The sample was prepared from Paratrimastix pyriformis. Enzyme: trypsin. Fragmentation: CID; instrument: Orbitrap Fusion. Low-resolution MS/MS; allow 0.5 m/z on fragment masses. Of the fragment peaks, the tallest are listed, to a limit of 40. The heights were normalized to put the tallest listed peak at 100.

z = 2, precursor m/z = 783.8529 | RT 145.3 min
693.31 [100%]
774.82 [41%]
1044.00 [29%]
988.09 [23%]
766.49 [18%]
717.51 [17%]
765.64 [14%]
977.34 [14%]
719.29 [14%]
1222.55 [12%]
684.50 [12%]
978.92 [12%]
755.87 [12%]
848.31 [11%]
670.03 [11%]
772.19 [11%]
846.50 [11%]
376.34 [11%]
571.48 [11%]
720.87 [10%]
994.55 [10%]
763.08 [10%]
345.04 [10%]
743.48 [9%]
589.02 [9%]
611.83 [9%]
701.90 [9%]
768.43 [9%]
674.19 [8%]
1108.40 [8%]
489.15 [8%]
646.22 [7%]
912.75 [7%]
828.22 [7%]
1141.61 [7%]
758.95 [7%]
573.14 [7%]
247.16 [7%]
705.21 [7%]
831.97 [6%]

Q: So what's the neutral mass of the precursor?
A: Result 1565.691 Da; calc: (m/z − 1.00728) × 2.

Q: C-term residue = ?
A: The residue is tyrosine (Y).

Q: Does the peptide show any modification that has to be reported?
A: Yes, it has a TMT 6/10/11-plex tag on the N-terminus.

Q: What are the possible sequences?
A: [+229.1629]-NDFLEEMNYY
Match probability: 99%
Competing matches: none in contention

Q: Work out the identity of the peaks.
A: y2+ 345.04 | y4-NH3+ 573.14 | b4+ 719.29 | prec-H2O++ 774.82 | b5+ or y6+ 848.31 | b6+ 977.34 | y8+ or b7+ 1108.40 | b8+ 1222.55

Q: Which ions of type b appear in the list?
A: b4, b6 and b8.